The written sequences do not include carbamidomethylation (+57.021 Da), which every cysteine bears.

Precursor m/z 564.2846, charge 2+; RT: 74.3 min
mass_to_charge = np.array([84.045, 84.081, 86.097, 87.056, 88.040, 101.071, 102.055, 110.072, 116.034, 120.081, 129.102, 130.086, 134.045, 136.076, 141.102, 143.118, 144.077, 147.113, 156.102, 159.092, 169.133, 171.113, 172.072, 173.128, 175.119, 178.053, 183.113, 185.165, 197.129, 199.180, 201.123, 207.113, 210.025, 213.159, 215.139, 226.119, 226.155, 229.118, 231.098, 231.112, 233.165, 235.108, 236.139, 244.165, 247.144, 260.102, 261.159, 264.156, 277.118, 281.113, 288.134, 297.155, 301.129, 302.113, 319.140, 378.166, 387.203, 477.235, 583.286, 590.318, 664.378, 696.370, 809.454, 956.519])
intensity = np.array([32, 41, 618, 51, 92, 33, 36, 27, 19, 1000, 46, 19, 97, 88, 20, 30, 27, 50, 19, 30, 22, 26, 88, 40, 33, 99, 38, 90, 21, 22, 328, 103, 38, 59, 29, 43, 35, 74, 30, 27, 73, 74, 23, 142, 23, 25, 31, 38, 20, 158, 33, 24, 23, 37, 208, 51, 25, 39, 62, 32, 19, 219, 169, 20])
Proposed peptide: IVTEFVASFD [0.90]
PTMs: none
Molecular formula: C53H78N10O17
Theoretical neutral mass: 1126.5546 Da
Bonds covered: 4 of 9
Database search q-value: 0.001
Protein match: ATP synthase subunit alpha (PLOB_00007049, A0ABN8QLY9)
Species: Porites lobata
Order not shown by the fragments: I1-V2, T3-F5, V6-S8
Fragment annotation: 134.045 y1 +D, 281.113 y2 +F, 213.159 b2 +IV, 590.318 b5 +TEF, 116.034 y1-H2O, 185.165 a2, 378.166 TEF internal, 477.235 VTEF internal, 84.045 E-H2O immonium, 86.097 L/I immonium, 88.040 D immonium, 102.055 E immonium, 120.081 F immonium

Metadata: Source organism: Porites lobata. Reciprocal transplant experiment with lobe coral colonies from a polluted nearshore site and a less polluted offshore site, testing whether the populations are locally adapted. Fragments of three colonies per population were back- or cross-transplanted for 30 days (4 origin-by-site treatments) and the coral host proteome was compared. Sample details: material: coral fragment; extract: host S9 post-mitochondrial protein fraction, tryptic digest. Digestion: trypsin. Fragmentation: HCD; instrument: Q Exactive.